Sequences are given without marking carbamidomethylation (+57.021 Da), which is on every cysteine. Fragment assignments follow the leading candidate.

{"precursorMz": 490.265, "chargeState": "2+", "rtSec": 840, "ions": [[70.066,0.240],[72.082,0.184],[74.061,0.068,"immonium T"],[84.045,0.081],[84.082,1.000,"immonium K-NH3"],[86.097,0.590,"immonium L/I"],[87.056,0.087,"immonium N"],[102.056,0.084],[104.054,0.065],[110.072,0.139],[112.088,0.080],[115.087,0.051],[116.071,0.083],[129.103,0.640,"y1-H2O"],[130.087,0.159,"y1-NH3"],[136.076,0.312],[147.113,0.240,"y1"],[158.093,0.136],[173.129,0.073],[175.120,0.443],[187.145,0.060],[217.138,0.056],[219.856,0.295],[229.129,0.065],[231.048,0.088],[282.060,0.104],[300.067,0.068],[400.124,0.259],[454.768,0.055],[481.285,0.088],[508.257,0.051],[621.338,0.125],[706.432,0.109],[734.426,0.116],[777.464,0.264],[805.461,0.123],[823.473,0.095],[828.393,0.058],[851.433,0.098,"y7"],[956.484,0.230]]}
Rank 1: KTDNFNLK, 90%
Matched intensity: 40%; Bonds covered: 2 of 7; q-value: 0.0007; Protein match: Phosphoinositide phospholipase C (PF3D7_1013500, Q8IJR0); Position in protein: 961-968; Organism: Plasmodium falciparum

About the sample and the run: The analysed material came from Plasmodium falciparum 3D7. Experimental condition: treatment: Myc-Trap immunoprecipitation; extract: anti-Myc immunoprecipitate eluate. Protein cleavage by trypsin. Instrument: Q Exactive HF; fragmentation: HCD.